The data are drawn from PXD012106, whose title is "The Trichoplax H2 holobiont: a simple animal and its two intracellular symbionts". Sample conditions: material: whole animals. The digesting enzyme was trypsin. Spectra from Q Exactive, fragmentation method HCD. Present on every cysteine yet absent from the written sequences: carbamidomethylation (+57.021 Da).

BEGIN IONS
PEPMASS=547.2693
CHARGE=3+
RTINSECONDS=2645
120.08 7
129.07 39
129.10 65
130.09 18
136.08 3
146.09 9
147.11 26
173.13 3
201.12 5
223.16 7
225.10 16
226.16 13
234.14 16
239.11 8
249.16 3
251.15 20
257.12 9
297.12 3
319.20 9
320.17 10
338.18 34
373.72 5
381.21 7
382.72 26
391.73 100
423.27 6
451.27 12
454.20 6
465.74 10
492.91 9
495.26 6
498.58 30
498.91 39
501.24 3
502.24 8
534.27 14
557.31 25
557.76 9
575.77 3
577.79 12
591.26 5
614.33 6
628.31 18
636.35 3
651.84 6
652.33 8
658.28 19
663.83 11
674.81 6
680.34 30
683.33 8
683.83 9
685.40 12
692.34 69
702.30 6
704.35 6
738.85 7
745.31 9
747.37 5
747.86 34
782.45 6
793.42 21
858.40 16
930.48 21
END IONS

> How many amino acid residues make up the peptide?
The peptide is 16 residues long.

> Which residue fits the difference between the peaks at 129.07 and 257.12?
Difference 128.05, in line with glutamine (Q) (residue mass 128.06).

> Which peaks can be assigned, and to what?
147.11,y1 +K
234.14,y2 +S
381.21,y3 +F
495.26,y4 +N
680.34,y6 +GQ
793.42,y7 +L
930.48,y8 +H
465.74,y8++
534.27,y9++ +H
577.79,y10++ +S
628.31,y11++ +T
663.83,y12++ +A
692.34,y13++ +G
129.07,b2 +GA
257.12,b3 +Q
129.10,y1-H2O
130.09,y1-NH3
683.33,y13-H2O++
683.83,y13-NH3++
747.37,y14-H2O++
747.86,y14-NH3++
239.11,b3-H2O
297.12,b4-NH3
223.16,int. HL-CO
225.10,int. SH
251.15,int. HL
120.08,imm. F

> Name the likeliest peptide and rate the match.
{"GAQGATSHHLGQNFSK": "99%"}
Probably mixed in: ISHLYEDPKTHTAK (3+), giving b2 201.12, y3 319.20, b3 338.18, b4 451.27, y5 557.31, b5 614.33, y6 685.40, y7 782.45, b7 858.40